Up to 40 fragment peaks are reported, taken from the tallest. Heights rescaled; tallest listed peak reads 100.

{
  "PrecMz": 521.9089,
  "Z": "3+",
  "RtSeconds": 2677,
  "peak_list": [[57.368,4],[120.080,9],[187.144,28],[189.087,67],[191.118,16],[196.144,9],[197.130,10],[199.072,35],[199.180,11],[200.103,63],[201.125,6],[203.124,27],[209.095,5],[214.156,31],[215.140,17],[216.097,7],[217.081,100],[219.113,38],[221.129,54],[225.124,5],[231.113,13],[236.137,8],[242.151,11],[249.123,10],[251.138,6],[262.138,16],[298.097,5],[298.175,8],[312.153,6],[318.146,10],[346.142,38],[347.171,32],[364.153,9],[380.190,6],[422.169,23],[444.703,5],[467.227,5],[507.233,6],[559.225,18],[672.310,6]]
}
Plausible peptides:
1. N(+0.98)TFAQLSELHC(+57.02)DK (very likely)
Calculated mass: 1562.7035 Da; Precursor mass error: +0.9 ppm; Matched intensity: 77%; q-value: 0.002; Residues the ladder does not order: N1-T2, A4-L6, S7-E8, D12-K13
Peaks accounted for: [(217.081, "b2"), (189.087, "a2"), (200.103, "internal AQ"), (221.129, "internal TF-CO"), (219.113, "internal FA"), (346.142, "b3-H2O"), (199.072, "b2-H2O"), (347.171, "internal FAQ"), (214.156, "internal QL-CO"), (422.169, "y3"), (559.225, "y4"), (262.138, "y2"), (191.118, "internal FA-CO"), (231.113, "internal TF-H2O"), (242.151, "internal QL"), (249.123, "internal TF"), (120.080, "F immonium"), (364.153, "b3"), (672.310, "y5"), (380.190, "internal ELH"), (298.097, "internal HC(+57.02)"), (444.703, "y7++")]

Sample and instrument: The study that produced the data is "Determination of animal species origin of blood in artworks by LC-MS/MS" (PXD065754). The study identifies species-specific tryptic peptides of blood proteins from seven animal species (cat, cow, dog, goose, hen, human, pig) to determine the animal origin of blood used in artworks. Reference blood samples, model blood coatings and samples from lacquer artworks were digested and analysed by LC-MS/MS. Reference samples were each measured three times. Tryptic digestion (2 h, 25 °C, 50 mM NH4HCO3), C18 cleanup, dried; nanoLC on PepMap C18 trap and analytical column, formic acid water/acetonitrile gradient, ESI-Q-TOF MS/MS in positive mode, data-dependent top-10 fragmentation. Sample details: extract: tryptic peptide digest. The peptides come from proteins digested with trypsin. Which instrument? timsTOF HT.